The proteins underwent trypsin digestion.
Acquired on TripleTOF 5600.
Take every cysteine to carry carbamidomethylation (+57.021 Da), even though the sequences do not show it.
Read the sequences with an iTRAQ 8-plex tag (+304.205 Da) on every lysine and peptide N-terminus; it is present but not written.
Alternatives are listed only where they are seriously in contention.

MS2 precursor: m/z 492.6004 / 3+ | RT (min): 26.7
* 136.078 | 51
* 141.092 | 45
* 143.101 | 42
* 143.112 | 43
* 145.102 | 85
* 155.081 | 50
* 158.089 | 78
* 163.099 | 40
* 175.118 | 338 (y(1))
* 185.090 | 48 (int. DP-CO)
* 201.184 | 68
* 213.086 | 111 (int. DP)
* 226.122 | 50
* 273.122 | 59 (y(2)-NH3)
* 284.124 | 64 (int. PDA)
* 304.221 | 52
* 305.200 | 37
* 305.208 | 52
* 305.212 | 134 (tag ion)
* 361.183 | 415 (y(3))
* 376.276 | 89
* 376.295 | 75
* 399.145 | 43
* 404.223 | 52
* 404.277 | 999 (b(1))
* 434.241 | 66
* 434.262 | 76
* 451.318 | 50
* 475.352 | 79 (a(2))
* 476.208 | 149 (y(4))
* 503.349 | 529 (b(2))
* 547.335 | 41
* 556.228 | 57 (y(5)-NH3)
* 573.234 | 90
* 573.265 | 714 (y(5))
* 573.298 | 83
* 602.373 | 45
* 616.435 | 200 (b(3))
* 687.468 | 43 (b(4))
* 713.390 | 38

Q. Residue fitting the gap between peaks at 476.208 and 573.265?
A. The difference is 97.057, which corresponds to proline (P), residue mass 97.053.

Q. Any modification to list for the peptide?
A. No, nothing to report.

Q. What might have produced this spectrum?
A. VVLATDPDADR (0.99)